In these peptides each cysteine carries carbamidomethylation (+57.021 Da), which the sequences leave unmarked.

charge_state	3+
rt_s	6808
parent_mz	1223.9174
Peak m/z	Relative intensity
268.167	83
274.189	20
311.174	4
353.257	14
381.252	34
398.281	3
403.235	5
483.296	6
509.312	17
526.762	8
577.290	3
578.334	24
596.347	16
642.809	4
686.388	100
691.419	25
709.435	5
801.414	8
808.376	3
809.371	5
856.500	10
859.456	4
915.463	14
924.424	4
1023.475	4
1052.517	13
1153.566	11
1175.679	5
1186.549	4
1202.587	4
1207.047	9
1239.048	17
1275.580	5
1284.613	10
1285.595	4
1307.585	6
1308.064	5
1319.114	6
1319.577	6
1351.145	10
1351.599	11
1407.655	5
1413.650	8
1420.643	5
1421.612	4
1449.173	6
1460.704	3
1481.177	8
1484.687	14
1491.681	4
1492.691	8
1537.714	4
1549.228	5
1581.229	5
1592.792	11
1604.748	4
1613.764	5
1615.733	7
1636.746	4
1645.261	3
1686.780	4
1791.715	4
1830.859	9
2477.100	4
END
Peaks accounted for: y2 +VR at 274.189 | y3 +E at 403.235 | y6 +PSV at 686.388 | y7 +D at 801.414 | y8 +N at 915.463 | y9 +H at 1052.517 | y9 2+ at 526.762 | y10 +T at 1153.566 | y10 2+ at 577.290 | y11 +M at 1284.613 | y11 2+ at 642.809 | y12 +E at 1413.650 | y13 +A at 1484.687 | y14 +M at 1615.733 | y14 2+ at 808.376 | y15 +A at 1686.780 | y22 at 2477.100 | y22 2+ at 1239.048 | y23 2+ +H at 1307.585 | y25 2+ +IS at 1407.655 | y26 2+ +F at 1481.177 | y27 2+ +I at 1537.714 | y28 2+ +S at 1581.229 | y29 2+ +Q at 1645.261 | b3 +[Delta:H(2)C(2)]-VAA at 268.167 | b4 +I at 381.252 | b5 +Q at 509.312 | b6 +S at 596.347 | b7 +I at 709.435 | b8 +F at 856.500 | b27 2+ at 1492.691 | y22-CH4SO 2+ at 1207.047 | y23-CH4SO 2+ at 1275.580 | y26-CH4SO 2+ at 1449.173 | y28-CH4SO 2+ at 1549.228 | y29-NH3 2+ at 1636.746 | b6-H2O at 578.334 | b7-H2O at 691.419 | b11-H2O at 1175.679 | a4 at 353.257 | p-CH4SO 3+ at 1202.587
Top candidate: [Delta:H(2)C(2)]-VAAIQSIFISHPTGEM[Oxidation]MQAMAEMTHNDPSVEVR
Estimated probability: 0.45
Lower-ranked matches: [Delta:H(2)C(2)]-VAAIQSIFISHPTGEMM[Oxidation]QAMAEMTHNDPSVEVR (confidence 0.40)
These differ only in where the modification sits.

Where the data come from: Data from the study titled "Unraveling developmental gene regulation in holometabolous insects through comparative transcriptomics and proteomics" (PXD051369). The biological material was derived from Bombyx mori. The sample: material: whole animal; time: egg, freshly laid (white); stage: egg. Proteolytic enzyme: trypsin. Recorded with HCD fragmentation (instrument: Orbitrap Exploris 480).